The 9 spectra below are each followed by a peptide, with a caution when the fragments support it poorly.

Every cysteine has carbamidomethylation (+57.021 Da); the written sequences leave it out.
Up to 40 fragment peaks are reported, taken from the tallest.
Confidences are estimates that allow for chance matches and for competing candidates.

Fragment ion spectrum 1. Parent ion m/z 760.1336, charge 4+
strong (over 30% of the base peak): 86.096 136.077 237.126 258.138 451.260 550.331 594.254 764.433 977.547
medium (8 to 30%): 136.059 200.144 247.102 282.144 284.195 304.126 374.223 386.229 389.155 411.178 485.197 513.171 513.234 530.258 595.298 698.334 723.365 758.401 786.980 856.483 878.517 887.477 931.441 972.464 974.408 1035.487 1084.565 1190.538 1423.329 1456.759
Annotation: 594.254 y5, 1035.487 y9, 550.331 b5, 764.433 b7, 977.547 b9, 530.258 y5-CH4SO, 1084.565 y10-CH4SO, 86.096 Imm-L/I, 136.077 Imm-Y
What it could be: {"VSLIHVDVNYSDLYTGLIDVNLGDM[Oxidation]QK": "60%", "other": "40%"}

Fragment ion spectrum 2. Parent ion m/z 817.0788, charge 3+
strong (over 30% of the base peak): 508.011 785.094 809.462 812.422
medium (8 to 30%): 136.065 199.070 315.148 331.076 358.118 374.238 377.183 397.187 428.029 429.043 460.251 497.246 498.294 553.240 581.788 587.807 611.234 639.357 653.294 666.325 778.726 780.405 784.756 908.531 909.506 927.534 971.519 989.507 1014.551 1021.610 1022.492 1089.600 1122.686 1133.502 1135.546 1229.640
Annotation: 374.238 y4, 812.422 y8, 639.357 b7, 809.462 b9, 908.531 b10, 1021.610 b11, 1122.686 b12, 989.507 b20-H3PO4 2+
What it could be: {"KGGPLADGIVITPS[Phospho]HNPPEDGGIK": "60%", "KGGPLADGIVIT[Phospho]PSHNPPEDGGIK": "25%"}
These differ only in where the modification sits.

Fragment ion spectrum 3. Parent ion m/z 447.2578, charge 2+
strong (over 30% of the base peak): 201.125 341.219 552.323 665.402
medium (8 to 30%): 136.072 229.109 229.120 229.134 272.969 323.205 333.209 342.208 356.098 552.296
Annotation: 341.219 y3, 552.323 y5, 665.402 y6, 333.209 y6 2+, 229.120 b2, 342.208 b3, 201.125 a2
What it could be: {"DLLPNPPK": "90%"}
Mods: none; Explained intensity: 77%; Stretches of unproven order: D1-L2, P4-N5, P6-K8

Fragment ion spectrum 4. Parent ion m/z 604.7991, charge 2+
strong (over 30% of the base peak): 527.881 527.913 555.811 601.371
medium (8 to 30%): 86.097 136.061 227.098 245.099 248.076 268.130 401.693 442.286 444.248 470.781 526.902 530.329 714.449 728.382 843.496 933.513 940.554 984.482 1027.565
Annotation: 530.329 y4, 601.371 y5, 714.449 y6, 843.496 y7, 940.554 y8, 470.781 y8 2+, 268.130 b3-H3PO4, 555.811 p-H3PO4 2+, 86.097 Imm-L/I
What it could be: {"TS[Phospho]PELAELLR": "80%", "T[Phospho]SPELAELLR": "15%"}
These differ only in where the modification sits.

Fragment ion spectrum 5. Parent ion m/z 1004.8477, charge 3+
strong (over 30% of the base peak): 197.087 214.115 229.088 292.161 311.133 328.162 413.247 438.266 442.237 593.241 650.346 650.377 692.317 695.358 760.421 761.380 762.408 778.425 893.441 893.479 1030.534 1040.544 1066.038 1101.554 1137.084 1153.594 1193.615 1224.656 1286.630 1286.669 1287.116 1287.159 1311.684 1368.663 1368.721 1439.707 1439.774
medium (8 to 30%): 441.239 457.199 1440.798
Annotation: 438.266 y3, 650.346 y5, 893.441 y7, 1153.594 y9, 1311.684 y11, 1368.663 y12, 1439.707 y13, 1193.615 y23 2+, 1286.630 y25 2+, 214.115 b2, 328.162 b3, 441.239 b4, 761.380 y6-NH3, 311.133 b3-NH3, 413.247 a4
What it could be: {"VNNIGEIAAAGADMFVAGSAIFDQPDYKK": "90%"}
Mods: none; Explained intensity: 39%; Stretches of unproven order: V1-N2, G5-E6, I7-V16, S19-A20, I21-F22, D23-Q24, P25-D26, Y27-K29

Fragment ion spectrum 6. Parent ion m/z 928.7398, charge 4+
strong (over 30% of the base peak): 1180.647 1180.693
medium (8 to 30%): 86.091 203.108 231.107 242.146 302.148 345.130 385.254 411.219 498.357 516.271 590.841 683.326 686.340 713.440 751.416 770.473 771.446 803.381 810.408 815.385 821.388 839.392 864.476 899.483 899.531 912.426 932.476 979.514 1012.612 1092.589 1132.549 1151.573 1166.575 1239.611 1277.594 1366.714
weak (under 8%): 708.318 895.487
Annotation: 385.254 y3, 713.440 y6, 899.483 y8, 1180.647 y11, 590.841 y11 2+, 839.392 b8, 1166.575 b11, 1092.589 y20-H2O 2+, 821.388 b8-H2O
What it could be: {"AYSETSTVDIVTGADVLEYYAGLIPALEGSQIPLR": "60%", "other": "40%"}

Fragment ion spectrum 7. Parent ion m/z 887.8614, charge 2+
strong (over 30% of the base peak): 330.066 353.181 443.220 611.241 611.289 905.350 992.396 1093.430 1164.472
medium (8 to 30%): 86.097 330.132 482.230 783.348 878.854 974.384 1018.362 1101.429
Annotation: 905.350 y6, 992.396 y7, 1093.430 y8, 1164.472 y9, 353.181 b3, 482.230 b4, 783.348 b7, 974.384 y7-H2O, 878.854 p-H2O 2+, 330.132 int EEA, 443.220 int IEEA, 86.097 Imm-L/I
What it could be: {"[Gln->pyro-Glu]-QQIEEATSDY[Phospho]DREK": "90%"}
Mods: cyclisation to pyroglutamate on the N-terminus and phosphorylation on Y10; Explained intensity: 74%; Stretches of unproven order: Q1-I3, D9-K14

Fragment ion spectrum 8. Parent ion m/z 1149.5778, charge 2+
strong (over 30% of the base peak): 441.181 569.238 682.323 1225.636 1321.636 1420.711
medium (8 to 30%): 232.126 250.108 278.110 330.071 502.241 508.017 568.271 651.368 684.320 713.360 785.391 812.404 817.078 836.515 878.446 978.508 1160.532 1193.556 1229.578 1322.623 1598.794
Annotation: 1193.556 y12, 441.181 b3, 569.238 b4, 682.323 b5, 878.446 b7, 1598.794 y16-H2O
What it could be: {"NYYQLPVVQSGTQSTASQGNR": "90%"}
Mods: none; Explained intensity: 34%; Stretches of unproven order: N1-Y3, P6-V7, V8-Q9, S10-R21

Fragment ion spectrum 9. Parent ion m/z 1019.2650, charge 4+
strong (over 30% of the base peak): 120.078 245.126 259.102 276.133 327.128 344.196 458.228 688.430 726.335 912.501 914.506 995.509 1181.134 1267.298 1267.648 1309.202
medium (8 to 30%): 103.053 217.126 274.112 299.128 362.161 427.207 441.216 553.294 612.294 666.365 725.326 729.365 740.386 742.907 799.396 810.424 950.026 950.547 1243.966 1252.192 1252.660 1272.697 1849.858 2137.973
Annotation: 688.430 y5, 742.907 y12 2+, 914.506 y15 2+, 950.026 y16 2+, 1309.202 y24 2+, 276.133 b2
What it could be: {"FQADTGIDIDMHIDAASGGFLAPFVAPDIVWDFRLPR": "60%", "other": "40%"}

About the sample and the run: Sample: Escherichia coli. The sample was digested using trypsin. Tandem mass spectra were obtained on TripleTOF 5600.